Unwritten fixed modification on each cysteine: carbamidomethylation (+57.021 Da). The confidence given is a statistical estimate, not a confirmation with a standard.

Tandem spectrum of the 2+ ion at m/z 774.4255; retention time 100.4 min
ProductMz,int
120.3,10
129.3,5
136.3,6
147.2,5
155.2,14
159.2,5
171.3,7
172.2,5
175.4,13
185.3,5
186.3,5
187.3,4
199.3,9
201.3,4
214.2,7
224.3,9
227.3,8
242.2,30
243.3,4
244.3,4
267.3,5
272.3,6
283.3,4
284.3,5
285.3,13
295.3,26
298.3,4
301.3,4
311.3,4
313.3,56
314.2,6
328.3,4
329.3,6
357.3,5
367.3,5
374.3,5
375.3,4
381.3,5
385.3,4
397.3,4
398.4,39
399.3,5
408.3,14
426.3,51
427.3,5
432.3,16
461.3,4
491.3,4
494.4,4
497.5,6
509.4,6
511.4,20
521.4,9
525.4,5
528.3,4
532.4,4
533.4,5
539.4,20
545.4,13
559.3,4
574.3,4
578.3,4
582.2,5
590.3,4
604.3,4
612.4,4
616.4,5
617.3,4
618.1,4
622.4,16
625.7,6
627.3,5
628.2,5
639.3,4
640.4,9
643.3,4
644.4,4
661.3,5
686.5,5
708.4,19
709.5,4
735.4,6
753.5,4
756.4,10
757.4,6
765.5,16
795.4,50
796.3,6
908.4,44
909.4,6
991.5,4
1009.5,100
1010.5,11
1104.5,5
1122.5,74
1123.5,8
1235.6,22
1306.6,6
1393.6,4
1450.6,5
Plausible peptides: {"PGSALLTLSYLGAER": 0.99}
Mods: none | Formula: C69H114N18O22 | Monoisotopic mass: 1546.8355 Da | Error: +0.6 ppm | Share of listed intensity explained: 71% | Backbone bonds with an ion: 11 of 14 | Peptide ends: one end was not made by the enzyme
Interpreted peaks:
136.3 → Imm-Y
155.2 → b2
175.4 → y1
214.2 → a3
224.3 → b3-18
242.2 → b3
285.3 → a4
295.3 → b4-18
313.3 → b4
357.3 → y3-18
398.4 → y7(2+)
408.3 → b5-18
426.3 → b5
427.3 → b5+i
432.3 → y4
511.4 → a6
521.4 → b6-18
528.3 → y5-17
539.4 → b6
545.4 → y5
612.4 → a7
622.4 → b7-18
640.4 → b7
708.4 → y6
709.5 → y6+i
735.4 → b8-18
753.5 → b8
765.5 → prec-18(2+)
795.4 → y7
796.3 → y7+i
908.4 → y8
909.4 → y8+i
1009.5 → y9
1010.5 → y9+i
1122.5 → y10
1123.5 → y10+i
1235.6 → y11

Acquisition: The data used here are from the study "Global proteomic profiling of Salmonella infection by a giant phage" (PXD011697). The origin of the sample is Salmonella phage SPN3US. Experimental condition: material: cells; medium: M9CA medium with glucose. Enzymatic digestion was performed using trypsin. MS/MS acquired on Orbitrap Fusion Lumos. Fragments were measured at unit resolution, so match them within 0.5 m/z.